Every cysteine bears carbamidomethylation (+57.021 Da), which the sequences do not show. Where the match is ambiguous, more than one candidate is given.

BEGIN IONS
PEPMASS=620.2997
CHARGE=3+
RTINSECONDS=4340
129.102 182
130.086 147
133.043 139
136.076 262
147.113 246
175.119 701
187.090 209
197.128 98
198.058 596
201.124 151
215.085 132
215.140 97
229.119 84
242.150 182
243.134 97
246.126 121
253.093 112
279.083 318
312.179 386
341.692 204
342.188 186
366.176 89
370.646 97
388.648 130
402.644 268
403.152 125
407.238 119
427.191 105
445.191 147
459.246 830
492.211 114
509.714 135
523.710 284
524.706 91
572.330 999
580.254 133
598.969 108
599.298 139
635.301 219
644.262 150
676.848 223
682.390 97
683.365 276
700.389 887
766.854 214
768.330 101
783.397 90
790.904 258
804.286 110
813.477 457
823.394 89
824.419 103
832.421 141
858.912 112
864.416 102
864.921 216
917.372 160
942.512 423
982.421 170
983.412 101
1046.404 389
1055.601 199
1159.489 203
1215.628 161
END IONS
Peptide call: MM(ox)LDHCLELQLFHR 50% / M(ox)MLDHCLELQLFHR 45%
Protein match: Spectrin alpha chain, non-erythrocytic 1 (Sptan1, P16546); Protein's organism: Mus musculus; Neutral mass: 1857.877 Da
Marked peaks (first sequence):
* 572.33 = y4
* 700.39 = y5
* 459.25 = y3
* 175.12 = y1
* 813.48 = y6
* 942.51 = y7
* 1046.40 = b8
* 312.18 = y2
* 279.08 = b2
* 523.71 = b8^2
* 683.37 = y5-NH3
* 402.64 = b6^2
* 790.90 = y12^2
* 676.85 = y10^2
* 1159.49 = b9
* 1055.60 = y8
* 342.19 = y5-NH3^2
* 242.15 = internal-LQ
* 1215.63 = y9
* 917.37 = b7
* 201.12 = internal-LD-CO
* 644.26 = b5
* 832.42 = y13-CH4SO^2
* 133.04 = immonium C(cam)
* 580.25 = b9^2
* 215.09 = b2-CH4SO
* 407.24 = y6^2
* 253.09 = internal-DH
* 804.29 = b6
* 864.42 = y13^2
* 215.14 = internal-LE-CO
* 243.13 = internal-LE
* 366.18 = internal-LDH
* 229.12 = internal-LD

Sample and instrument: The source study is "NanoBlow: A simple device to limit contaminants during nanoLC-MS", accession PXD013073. The biological material was derived from Mus musculus. Conditions of this sample: material: brain tryptic digest; dose: 100 ng peptide injected. For digestion, trypsin was used. Instrument: Q Exactive; fragmentation: HCD.